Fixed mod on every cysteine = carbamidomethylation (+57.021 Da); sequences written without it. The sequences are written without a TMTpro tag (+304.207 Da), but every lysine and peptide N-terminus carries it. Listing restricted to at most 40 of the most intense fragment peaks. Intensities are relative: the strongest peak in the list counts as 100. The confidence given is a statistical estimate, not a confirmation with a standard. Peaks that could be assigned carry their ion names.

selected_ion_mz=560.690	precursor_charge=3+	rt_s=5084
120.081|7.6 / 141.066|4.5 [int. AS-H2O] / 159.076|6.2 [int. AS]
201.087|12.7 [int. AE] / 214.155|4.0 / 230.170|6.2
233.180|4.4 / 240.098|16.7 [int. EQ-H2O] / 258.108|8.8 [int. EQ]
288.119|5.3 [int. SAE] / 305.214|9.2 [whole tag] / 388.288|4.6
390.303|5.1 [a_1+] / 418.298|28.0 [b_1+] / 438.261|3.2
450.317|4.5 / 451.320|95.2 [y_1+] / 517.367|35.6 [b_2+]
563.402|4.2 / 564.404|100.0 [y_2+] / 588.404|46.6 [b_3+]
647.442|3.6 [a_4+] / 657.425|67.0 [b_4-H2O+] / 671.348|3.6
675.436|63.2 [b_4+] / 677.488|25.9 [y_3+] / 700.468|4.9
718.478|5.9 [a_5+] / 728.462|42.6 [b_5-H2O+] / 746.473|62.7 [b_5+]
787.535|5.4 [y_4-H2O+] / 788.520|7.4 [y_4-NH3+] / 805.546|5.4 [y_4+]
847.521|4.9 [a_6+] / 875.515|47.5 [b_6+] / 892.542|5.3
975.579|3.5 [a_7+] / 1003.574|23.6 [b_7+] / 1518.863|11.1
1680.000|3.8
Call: LVASAEQLLK
Match probability: 99%
Could also be: none
Modified residues: only the fixed ones | Chemical formula: C64[13C]14H136N14[15N]4O21 | Calculated monoisotopic mass: 1679.0479 Da | Matched intensity: 92% | Measured neutral mass: 1679.048 Da

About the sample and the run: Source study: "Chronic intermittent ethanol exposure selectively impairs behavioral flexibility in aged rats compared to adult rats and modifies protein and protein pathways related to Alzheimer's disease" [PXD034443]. The sample derives from Rattus norvegicus. Recorded for this sample: material: hippocampus; time: aged (70 weeks old at start); tmt mix: ethanol gavage and water gavage rats; fraction: 14. Digestion of the proteins employed trypsin. The mass spectrometer used for acquisition was Q Exactive HF.